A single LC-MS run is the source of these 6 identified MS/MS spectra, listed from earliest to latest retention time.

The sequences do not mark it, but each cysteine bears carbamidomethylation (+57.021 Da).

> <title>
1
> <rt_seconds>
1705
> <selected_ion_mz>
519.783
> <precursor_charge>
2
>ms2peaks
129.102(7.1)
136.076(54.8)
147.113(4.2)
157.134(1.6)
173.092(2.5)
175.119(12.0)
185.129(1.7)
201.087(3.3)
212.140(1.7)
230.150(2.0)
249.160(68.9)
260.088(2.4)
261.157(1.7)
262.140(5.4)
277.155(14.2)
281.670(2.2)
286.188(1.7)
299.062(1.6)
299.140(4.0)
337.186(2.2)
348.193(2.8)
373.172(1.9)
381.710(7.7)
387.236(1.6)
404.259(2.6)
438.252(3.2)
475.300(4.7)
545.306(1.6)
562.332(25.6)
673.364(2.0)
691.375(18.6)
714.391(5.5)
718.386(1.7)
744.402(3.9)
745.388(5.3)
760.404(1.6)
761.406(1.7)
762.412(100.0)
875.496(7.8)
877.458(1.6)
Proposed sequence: YIAESATKR (very strong, 99%)
Modified residues: none
Formula: C45H75N13O15
Calculated monoisotopic mass: 1037.5506 Da
Bond coverage: 7 of 8
Source protein: Peptidase S8/S53 domain-containing protein (HMPREF0397_1983, D5RFJ8)
Peaks accounted for:
y1: 175.119
y3: 404.259
y4: 475.300
y5: 562.332
y5++: 281.670
y6: 691.375
y7: 762.412
y7++: 381.710
y8: 875.496
y8++: 438.252
b2: 277.155
b3: 348.193
y2-NH3: 286.188
y3-NH3: 387.236
y5-NH3: 545.306
y6-H2O: 673.364
y6-H2O++: 337.186
y7-H2O: 744.402
y7-NH3: 745.388
a2: 249.160
int(IA-CO): 157.134
int(AT): 173.092
int(IA): 185.129
int(AE): 201.087
int(TK-H2O): 212.140
int(TK): 230.150
immonium Y: 136.076

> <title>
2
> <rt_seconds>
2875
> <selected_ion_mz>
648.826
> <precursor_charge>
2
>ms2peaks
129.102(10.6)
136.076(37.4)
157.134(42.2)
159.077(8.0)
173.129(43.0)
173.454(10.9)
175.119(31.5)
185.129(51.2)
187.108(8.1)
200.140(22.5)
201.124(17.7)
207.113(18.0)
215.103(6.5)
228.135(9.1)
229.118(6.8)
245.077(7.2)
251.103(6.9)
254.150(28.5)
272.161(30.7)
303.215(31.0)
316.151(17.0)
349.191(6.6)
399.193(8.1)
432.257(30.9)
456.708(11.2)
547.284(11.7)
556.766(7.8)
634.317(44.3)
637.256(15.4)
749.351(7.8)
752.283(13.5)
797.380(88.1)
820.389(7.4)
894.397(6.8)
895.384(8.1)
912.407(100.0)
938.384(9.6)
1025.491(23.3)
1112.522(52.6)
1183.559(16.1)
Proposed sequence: LASLDYSDEKR (very strong, 99%)
Modified residues: none
Formula: C55H89N15O21
Calculated monoisotopic mass: 1295.6357 Da
Bond coverage: 10 of 10
Peaks accounted for:
y1: 175.119
y2: 303.215
y3: 432.257
y4: 547.284
y5: 634.317
y6: 797.380
y6++: 399.193
y7: 912.407
y7++: 456.708
y8: 1025.491
y9: 1112.522
y9++: 556.766
y10: 1183.559
b2: 185.129
b3: 272.161
y7-H2O: 894.397
y7-NH3: 895.384
b3-H2O: 254.150
a2: 157.134
int(AS): 159.077
int(SL-CO): 173.129
int(SL): 201.124
int(LD): 229.118
int(DE): 245.077
int(YS): 251.103
int(SLD): 316.151
immonium Y: 136.076

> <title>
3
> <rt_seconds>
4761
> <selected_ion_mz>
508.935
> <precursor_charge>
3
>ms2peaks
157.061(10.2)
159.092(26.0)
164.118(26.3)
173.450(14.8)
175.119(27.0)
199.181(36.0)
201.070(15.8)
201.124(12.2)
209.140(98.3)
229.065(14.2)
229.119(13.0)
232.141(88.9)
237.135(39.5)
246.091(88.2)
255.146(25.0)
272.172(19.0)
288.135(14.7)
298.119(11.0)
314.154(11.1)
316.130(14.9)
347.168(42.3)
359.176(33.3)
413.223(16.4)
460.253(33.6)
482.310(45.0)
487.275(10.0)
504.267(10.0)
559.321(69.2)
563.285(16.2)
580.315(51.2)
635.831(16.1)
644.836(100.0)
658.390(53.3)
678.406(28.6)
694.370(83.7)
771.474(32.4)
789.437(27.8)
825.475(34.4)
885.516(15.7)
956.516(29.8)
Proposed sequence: HVEWMFGRPIPR (very strong, 99%)
Modified residues: none
Formula: C71H105N21O15S
Calculated monoisotopic mass: 1523.7820 Da
Bond coverage: 7 of 11
Source protein: Uncharacterized protein (HMPREF0397_0245, D5RAL0)
Peaks accounted for:
y1: 175.119
y2: 272.172
y4: 482.310
y8++: 487.275
y9++: 580.315
y10++: 644.836
y11++: 694.370
b2: 237.135
y2-NH3: 255.146
y6-NH3: 678.406
y7-NH3: 825.475
y8-NH3: 956.516
y10-H2O++: 635.831
a2: 209.140
int(VE-CO): 201.124
int(VE): 229.119
int(EW-CO): 288.135
int(EW-H2O): 298.119
int(EW): 316.130
immonium W: 159.092

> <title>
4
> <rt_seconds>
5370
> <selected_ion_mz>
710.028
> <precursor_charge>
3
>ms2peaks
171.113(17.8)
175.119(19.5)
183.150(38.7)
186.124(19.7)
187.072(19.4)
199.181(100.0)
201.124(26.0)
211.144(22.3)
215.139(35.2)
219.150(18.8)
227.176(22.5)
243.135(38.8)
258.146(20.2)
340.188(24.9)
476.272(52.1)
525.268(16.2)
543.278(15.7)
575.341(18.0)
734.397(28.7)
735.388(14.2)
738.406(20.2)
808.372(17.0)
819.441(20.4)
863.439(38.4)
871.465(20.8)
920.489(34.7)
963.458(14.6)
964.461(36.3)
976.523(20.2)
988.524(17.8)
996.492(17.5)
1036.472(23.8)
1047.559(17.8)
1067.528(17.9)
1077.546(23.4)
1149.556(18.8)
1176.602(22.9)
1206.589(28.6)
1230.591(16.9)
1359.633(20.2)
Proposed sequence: LIEDGKIEYAEEYVSLEK (strong, 90%)
Modified residues: none
Formula: C96H150N20O34
Calculated monoisotopic mass: 2127.0623 Da
Bond coverage: 8 of 17
Source protein: Uncharacterized protein (HMPREF0397_2104, D5RFW9)
Peaks accounted for:
y4: 476.272
y5: 575.341
y6: 738.406
y8: 996.492
y9: 1067.528
y10: 1230.591
y11: 1359.633
b2: 227.176
y2-H2O: 258.146
a2: 199.181

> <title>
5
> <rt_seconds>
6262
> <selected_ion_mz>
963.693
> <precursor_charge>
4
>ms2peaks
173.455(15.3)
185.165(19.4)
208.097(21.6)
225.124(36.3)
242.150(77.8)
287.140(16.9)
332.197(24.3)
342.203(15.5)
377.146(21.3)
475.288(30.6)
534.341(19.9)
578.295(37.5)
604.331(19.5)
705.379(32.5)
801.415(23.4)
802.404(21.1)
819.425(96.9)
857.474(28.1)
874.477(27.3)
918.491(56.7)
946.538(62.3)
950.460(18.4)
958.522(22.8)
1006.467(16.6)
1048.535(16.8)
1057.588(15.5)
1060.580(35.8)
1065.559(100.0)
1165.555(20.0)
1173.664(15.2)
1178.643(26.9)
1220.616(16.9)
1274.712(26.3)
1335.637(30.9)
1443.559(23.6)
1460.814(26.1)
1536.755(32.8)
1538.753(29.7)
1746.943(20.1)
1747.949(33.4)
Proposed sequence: LQPTELHPEMATLDCGTCNFGGDEIFVNTENTIK (strong, 90%)
Modified residues: only the fixed ones
Formula: C164H255N43O58S3
Calculated monoisotopic mass: 3850.7488 Da
Bond coverage: 8 of 33
Source protein: 3-keto-5-aminohexanoate cleavage enzyme (kce, Q8RHX2)
Peaks accounted for:
y4: 475.288
y5: 604.331
y6: 705.379
y8: 918.491
y9: 1065.559
y10: 1178.643
y14: 1536.755
b2: 242.150
y9-NH3: 1048.535
b2-NH3: 225.124
b7-NH3: 802.404
int(FGGD): 377.146
int(PTELH): 578.295
Likely also present: IVEFTDYVTPNLALSDK, 2+, precursor 963.00. Ions: b3 342.203, y8 857.474, y9 958.522, y10 1057.588

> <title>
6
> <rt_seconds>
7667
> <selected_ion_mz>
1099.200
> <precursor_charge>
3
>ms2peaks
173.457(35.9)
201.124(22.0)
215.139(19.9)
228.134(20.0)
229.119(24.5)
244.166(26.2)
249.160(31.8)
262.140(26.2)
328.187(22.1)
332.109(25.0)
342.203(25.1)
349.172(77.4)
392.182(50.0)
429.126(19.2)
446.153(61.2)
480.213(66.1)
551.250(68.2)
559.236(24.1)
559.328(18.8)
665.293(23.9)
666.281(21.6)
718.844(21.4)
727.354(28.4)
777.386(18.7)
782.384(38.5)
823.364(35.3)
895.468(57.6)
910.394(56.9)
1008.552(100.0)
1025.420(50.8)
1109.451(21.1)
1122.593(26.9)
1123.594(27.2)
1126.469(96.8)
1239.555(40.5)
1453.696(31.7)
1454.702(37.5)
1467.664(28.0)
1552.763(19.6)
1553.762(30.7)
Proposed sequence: KAGYNTFLINSEDVYIDLLTDSGTNAMSDK (very strong, 99%)
Modified residues: none
Formula: C143H223N35O52S
Calculated monoisotopic mass: 3294.5602 Da
Bond coverage: 17 of 29
Source protein: Tyrosine phenol-lyase (tpl, Q8RHM6)
Peaks accounted for:
y2: 262.140
y3: 349.172
y4: 480.213
y5: 551.250
y6: 665.293
y8: 823.364
y9: 910.394
y10: 1025.420
y11: 1126.469
y12: 1239.555
y14: 1467.664
b7: 782.384
b8: 895.468
b9: 1008.552
b10: 1122.593
b13: 1453.696
b13++: 727.354
b14: 1552.763
y11-NH3: 1109.451
b13-NH3++: 718.844
int(ID-CO): 201.124
int(LT): 215.139
int(IN): 228.134
int(ID): 229.119
int(SED): 332.109
int(IDL): 342.203
int(YID): 392.182
int(NSED): 446.153
b10 isotope: 1123.594
b13 isotope: 1454.702
b14 isotope: 1553.762

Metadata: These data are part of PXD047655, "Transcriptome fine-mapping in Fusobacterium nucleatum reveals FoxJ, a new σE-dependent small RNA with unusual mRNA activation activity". Taxon: Fusobacterium nucleatum subsp. nucleatum ATCC 23726. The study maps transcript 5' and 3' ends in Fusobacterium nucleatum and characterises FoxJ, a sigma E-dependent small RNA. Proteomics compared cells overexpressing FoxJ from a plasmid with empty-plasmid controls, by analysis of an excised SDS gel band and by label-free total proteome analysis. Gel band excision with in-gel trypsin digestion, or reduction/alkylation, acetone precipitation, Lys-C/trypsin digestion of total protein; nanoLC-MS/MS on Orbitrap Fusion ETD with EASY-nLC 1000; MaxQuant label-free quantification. Sample details: strain: ATCC 23726; material: cells; genome: NZ_CP028109.1. Enzyme: trypsin. The fragmentation method was HCD, and the measurements were made on Orbitrap Fusion.